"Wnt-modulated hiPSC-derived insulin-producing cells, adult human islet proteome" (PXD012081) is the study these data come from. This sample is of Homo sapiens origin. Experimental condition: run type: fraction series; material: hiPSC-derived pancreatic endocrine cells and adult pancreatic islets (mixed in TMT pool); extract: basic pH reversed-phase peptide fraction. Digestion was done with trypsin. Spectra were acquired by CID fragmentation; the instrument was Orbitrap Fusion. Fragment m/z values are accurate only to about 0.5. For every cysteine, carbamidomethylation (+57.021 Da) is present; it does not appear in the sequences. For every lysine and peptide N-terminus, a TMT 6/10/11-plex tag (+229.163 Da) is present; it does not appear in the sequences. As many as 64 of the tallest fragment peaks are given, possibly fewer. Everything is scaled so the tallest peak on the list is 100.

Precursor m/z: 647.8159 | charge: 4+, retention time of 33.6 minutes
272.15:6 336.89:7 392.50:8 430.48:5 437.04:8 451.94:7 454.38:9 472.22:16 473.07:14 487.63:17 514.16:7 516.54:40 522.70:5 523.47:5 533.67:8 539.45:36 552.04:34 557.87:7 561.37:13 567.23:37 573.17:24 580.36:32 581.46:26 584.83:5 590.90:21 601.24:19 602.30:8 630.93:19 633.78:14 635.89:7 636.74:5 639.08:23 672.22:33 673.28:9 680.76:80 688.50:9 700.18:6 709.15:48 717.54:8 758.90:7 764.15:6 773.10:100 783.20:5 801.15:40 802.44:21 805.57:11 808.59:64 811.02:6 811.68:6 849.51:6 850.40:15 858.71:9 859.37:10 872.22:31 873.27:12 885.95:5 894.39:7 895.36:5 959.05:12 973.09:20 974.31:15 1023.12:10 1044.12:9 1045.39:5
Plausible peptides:
#1 DEKAEAGEAGQATAEAECHR (99%)
Modifications: only the fixed ones
Formula: C99[13C]8H172N30[15N]2O40S
Calculated mass: 2587.2338 Da
Mass error: +0.3 ppm
Share of listed intensity explained: 58%
Source protein: Probable bifunctional dTTP/UTP pyrophosphatase/methyltransferase protein (ASMTL, O95671)
Position in protein: 257-276
Explained peaks: 451.94 b4++, 472.22 y3, 516.54 b5++, 522.70 y9++, 552.04 b6++, 580.36 b7++, 601.24 y4, 602.30 y4 isotope, 672.22 y5, 673.28 y5 isotope, 680.76 b9++, 709.15 b10++, 773.10 b11++, 783.20 y6-H2O, 801.15 y6, 805.57 b19+++, 808.59 b12++, 859.37 b13++, 872.22 y7, 873.27 y7 isotope, 894.39 b14++, 959.05 b15++, 973.09 y8, 1044.12 y9